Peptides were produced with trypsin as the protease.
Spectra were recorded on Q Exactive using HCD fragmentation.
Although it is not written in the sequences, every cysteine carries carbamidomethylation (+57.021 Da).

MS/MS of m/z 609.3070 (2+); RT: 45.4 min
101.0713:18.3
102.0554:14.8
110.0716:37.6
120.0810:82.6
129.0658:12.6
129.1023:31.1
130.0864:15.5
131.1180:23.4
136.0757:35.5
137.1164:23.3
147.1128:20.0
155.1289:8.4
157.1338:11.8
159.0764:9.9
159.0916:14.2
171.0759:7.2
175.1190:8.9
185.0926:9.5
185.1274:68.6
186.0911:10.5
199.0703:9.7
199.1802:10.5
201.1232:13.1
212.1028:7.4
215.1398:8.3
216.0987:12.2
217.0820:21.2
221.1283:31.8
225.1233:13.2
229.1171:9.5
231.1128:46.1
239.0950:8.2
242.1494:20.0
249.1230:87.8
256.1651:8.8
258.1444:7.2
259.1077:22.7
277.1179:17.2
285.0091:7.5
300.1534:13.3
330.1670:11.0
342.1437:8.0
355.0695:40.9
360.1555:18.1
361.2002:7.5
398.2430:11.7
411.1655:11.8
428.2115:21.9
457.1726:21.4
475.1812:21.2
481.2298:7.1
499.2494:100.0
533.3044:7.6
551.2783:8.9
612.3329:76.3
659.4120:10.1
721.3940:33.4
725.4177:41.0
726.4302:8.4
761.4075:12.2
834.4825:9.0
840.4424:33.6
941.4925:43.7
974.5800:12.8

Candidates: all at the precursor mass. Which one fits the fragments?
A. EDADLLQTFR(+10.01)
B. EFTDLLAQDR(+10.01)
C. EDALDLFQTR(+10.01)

B, that is, EFTDLLAQDR(+10.01). Number of matched b and y ions: 1 for A, 9 for B and 1 for C.

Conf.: very strong, 99%
Annotation: 101.0713 is Imm-Q, 102.0554 is a1, 120.0810 is Imm-F, 185.1274 is y1, 199.0703 is internal TD-18, 201.1232 is internal DL-28, 217.0820 is internal TD, 229.1171 is internal DL, 249.1230 is a2, 259.1077 is b2-18, 277.1179 is b2, 300.1534 is y2, 330.1670 is internal TDL, 360.1555 is b3-18, 428.2115 is y3, 475.1812 is b4-18, 499.2494 is y4, 612.3329 is y5, 725.4177 is y6, 840.4424 is y7, 941.4925 is y8